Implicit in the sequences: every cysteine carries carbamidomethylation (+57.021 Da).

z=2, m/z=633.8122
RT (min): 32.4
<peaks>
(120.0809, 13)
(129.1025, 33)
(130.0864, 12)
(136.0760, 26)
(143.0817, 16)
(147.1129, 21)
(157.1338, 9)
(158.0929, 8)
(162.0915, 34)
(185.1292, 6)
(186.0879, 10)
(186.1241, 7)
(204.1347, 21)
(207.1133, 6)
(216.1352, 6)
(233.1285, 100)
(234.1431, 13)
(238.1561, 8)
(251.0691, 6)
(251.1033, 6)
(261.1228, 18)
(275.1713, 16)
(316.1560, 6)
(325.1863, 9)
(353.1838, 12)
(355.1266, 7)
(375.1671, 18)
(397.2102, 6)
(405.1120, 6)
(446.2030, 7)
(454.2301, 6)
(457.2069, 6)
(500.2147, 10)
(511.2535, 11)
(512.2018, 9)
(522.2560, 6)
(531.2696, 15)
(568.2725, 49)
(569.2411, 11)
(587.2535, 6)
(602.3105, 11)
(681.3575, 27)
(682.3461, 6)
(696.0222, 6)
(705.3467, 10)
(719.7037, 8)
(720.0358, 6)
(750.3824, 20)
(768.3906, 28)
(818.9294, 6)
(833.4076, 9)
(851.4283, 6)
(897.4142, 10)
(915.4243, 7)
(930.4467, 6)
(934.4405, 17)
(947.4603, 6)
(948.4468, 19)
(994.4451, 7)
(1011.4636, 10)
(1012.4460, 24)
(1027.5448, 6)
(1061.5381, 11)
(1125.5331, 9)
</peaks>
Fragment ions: none made
Sequences that fit: unidentified
Observed mass: 1265.610 Da

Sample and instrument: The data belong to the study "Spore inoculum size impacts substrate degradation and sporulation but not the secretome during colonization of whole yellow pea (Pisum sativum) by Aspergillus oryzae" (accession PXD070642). Organisms in this study: Lathyrus oleraceus and Aspergillus oryzae RIB40. Experimental condition: material: aqueous extract of colonized pea; time: 7 days; medium: whole yellow pea (solid-state fermentation). Protein cleavage by trypsin. Instrument: Orbitrap Exploris 480.